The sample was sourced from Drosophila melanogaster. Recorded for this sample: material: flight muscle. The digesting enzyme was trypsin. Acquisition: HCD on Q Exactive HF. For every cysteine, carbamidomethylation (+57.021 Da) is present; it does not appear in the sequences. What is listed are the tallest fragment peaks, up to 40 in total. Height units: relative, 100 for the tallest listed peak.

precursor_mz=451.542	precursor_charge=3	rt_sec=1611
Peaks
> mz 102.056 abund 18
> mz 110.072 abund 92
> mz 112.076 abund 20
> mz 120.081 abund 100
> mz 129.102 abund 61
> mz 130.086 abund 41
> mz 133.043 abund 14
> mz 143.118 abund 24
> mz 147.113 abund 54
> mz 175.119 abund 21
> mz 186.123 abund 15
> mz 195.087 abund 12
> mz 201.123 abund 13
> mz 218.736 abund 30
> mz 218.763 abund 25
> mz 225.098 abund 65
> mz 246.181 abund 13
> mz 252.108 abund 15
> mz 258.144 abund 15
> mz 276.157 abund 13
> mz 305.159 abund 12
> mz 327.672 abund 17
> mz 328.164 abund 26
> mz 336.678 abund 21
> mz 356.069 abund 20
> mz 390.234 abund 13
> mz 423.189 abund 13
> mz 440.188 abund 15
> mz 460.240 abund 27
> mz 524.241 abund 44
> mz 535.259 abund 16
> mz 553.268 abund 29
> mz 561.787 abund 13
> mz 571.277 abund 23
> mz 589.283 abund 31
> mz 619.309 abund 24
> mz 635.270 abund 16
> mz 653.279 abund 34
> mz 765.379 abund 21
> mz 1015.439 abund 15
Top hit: ISHNTFETM(+15.99)EK, probability 0.99
Stretches of unproven order: I1-S2, N4-T5
Fragment annotation:
147.113,y1
276.157,y2
423.189,y3
524.241,y4
653.279,y5
1015.439,y8
201.123,b2
553.268,b5
129.102,y1-H2O
130.086,y1-NH3
258.144,y2-H2O
460.240,y4-CH4SO
589.283,y5-CH4SO
635.270,y5-H2O
535.259,b5-H2O
225.098,internal SH
252.108,internal HN
440.188,internal SHNT
102.056,imm(E)
110.072,imm(H)
120.081,imm(F)